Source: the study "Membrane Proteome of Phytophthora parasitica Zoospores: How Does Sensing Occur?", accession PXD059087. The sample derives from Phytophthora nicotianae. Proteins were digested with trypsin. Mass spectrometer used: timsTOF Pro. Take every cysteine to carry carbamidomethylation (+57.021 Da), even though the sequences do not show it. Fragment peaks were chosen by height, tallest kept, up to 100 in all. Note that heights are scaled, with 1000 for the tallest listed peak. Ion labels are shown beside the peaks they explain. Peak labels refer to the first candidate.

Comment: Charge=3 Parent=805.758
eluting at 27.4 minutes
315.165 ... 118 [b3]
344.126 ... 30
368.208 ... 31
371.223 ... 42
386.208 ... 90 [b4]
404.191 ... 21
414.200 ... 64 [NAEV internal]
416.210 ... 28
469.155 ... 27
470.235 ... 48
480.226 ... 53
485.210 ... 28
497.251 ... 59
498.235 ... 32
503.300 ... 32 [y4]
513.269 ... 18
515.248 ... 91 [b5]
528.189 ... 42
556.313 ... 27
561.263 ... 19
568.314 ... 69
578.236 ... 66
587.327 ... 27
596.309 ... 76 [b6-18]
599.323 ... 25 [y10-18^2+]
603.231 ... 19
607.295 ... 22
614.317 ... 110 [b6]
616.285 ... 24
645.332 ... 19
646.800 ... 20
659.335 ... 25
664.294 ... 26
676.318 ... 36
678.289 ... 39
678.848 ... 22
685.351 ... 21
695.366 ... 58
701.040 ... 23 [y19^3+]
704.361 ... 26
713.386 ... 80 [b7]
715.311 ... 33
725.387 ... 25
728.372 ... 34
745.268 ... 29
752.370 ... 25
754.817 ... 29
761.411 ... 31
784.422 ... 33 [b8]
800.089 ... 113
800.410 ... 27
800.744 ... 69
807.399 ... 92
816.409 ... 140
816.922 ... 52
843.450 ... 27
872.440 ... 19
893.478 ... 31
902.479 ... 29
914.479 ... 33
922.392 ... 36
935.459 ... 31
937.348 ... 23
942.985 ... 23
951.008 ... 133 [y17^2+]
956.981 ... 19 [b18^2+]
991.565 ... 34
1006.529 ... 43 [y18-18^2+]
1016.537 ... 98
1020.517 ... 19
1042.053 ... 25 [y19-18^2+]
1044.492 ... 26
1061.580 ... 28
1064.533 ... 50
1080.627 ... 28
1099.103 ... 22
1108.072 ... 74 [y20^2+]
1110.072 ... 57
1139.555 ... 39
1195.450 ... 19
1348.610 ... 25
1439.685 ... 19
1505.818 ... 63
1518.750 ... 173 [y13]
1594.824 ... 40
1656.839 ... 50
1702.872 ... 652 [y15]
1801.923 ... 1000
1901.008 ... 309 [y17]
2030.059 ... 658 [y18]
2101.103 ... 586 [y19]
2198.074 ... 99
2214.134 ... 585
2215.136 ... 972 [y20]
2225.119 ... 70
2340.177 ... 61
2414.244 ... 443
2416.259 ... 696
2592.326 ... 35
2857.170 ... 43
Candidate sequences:
- SINAEVVAISTDSHHTHLAWVK [90%]
Formula: C107H167N31O33; Calculated mass: 2414.2343 Da; Bonds covered: 9 of 21; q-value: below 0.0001; Observed mass: 2414.252 Da; Order taken from the database: S1-I2, S10-L18, A19-K22